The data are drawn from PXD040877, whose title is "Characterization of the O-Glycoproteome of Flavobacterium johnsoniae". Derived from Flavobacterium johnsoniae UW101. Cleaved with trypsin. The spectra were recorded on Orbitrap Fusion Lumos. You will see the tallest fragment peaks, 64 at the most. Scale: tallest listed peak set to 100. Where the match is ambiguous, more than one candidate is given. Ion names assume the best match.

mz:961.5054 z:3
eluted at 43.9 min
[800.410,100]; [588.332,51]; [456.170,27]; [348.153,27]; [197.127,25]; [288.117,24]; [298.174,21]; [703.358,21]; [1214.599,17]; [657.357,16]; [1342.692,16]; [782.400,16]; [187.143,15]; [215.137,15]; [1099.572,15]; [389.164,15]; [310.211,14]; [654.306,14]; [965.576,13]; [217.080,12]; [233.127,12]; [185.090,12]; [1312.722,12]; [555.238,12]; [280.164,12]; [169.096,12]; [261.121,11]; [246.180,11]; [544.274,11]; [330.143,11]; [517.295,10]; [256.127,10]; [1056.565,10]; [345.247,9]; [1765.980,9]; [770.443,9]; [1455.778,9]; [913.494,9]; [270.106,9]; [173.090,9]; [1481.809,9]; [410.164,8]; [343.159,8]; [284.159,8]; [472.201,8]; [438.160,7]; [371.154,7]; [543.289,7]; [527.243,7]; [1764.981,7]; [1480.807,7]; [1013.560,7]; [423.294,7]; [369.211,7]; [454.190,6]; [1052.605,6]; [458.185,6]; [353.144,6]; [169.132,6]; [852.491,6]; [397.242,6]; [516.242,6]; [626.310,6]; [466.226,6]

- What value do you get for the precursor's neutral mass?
  In daltons, 2881.494, from (m/z − 1.00728) × 3.

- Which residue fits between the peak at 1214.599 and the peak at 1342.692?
  A gap of 128.093 fits lysine (K), residue mass 128.095.

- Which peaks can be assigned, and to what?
  * 246.180 = y2 +VK
* 345.247 = y3 +V
* 517.295 = y5 +GD
* 588.332 = y6 +A
* 703.358 = y7 +N[+0.9840]
* 800.410 = y8 +P
* 913.494 = y9 +L
* 1099.572 = y10 +W
* 1214.599 = y11 +D
* 1342.692 = y12 +K
* 1455.778 = y13 +L
* 1764.981 = y16 +PVL
* 1056.565 = y19(2+) +PYS
* 215.137 = b2 +IT
* 782.400 = y8-H2O
* 197.127 = b2-H2O
* 298.174 = b3-H2O
* 369.211 = b4-H2O
* 187.143 = a2
* 169.096 = PA internal
* 173.090 = TA internal
* 185.090 = SP internal
* 217.080 = DT internal
* 233.127 = PY-CO internal
* 261.121 = PY internal
* 270.106 = TAD-H2O internal
* 284.159 = SPV internal
* 288.117 = TAD internal
* 310.211 = PVL internal
* 330.143 = PYS-H2O internal
* 343.159 = AGDV internal
* 348.153 = PYS internal
* 389.164 = TTAD internal
* 397.242 = SPVL internal
* 423.294 = PVLL internal
* 456.170 = PN[+0.9840]AGD internal
* 516.242 = PAPYS internal
* 543.289 = LKDW internal
* 544.274 = PYSPV internal
* 555.238 = PN[+0.9840]AGDV internal
* 657.357 = PYSPVL internal
* 1765.980 = y16 isotope

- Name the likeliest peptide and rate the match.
  ITTADTPAPYSPVLLKDWLPN[+0.9840]AGDVVK
How sure: very strong